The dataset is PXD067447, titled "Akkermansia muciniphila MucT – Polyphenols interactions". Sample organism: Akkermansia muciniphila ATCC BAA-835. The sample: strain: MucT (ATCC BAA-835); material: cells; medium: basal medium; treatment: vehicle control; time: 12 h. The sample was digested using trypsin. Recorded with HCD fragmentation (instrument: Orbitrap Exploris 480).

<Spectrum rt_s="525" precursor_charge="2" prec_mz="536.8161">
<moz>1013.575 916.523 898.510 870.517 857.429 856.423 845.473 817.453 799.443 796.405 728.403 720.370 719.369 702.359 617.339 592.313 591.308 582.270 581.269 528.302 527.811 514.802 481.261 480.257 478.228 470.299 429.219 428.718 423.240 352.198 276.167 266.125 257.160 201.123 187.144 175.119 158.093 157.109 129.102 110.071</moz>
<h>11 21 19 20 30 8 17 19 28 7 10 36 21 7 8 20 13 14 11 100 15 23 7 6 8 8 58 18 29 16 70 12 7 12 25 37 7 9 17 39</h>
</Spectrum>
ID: RVTVTGGGAVR
Probability correct: 99%
Theoretical neutral mass: 1071.6149 Da | Explained intensity: 36% | Bonds covered: 6 of 10 | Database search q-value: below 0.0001 | Species: Akkermansia muciniphila | Order not shown by the fragments: T3-V4, T5-G8
Fragment assignments: {"y1-H2O": 157.109, "y1-NH3": 158.093, "y1": 175.119, "y2-NH3": 257.160, "precursor-H2O++": 527.811, "precursor-NH3++": 528.302, "y7": 617.339, "b8": 728.403, "b9": 799.443, "y9": 817.453, "a10": 870.517, "b10": 898.510, "y10": 916.523}
Apparently also in the isolation window: TIHQISDTR, charge 2, m/z 535.78; its peaks: y2 276.167, b3 352.198, y4 478.228, b4 480.257, y5 591.308, y6 719.369, y7 856.423